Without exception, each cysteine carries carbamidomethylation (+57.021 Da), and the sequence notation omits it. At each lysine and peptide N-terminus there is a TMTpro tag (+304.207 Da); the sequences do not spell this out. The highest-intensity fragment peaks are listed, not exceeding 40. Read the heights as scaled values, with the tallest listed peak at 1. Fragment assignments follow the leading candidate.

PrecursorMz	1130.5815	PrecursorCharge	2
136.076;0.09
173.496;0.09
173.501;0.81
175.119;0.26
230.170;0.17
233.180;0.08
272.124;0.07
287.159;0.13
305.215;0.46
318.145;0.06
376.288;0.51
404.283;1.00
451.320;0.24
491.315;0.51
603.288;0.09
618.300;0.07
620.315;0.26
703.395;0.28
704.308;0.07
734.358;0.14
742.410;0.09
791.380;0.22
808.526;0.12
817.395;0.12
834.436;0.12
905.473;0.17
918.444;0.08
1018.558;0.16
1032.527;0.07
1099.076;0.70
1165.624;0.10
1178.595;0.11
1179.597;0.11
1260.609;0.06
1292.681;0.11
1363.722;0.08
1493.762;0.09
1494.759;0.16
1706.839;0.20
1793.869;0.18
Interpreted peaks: 175.119 = y1; 620.315 = y6; 734.358 = y7; 404.283 = b1; 491.315 = b2; 703.395 = b4; 834.436 = b5; 905.473 = b6; 1018.558 = b7; 1165.624 = b8; 603.288 = y6-NH3; 817.395 = y8-CH4SO; 918.444 = y9-CH4SO; 1178.595 = y11-CH4SO; 1493.762 = y14-CH4SO; 376.288 = a1; 318.145 = internal-PGY; 136.076 = Imm-Y; 305.215 = intact tag; 1179.597 = y11-CH4SO M+1
Top candidate: VSPDMAIFITM(ox)NPGYAGR - fairly confident
Calculated mass: 2259.1353 Da
Measured neutral mass: 2259.148 Da
Residues whose order the peaks leave open: P3-D4, I9-M11, P13-G17

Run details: The sample derives from Rattus norvegicus. Sample details: material: whole brain. The proteins underwent trypsin digestion. The peptide ions were fragmented by HCD; the mass spectrometer was Orbitrap Fusion.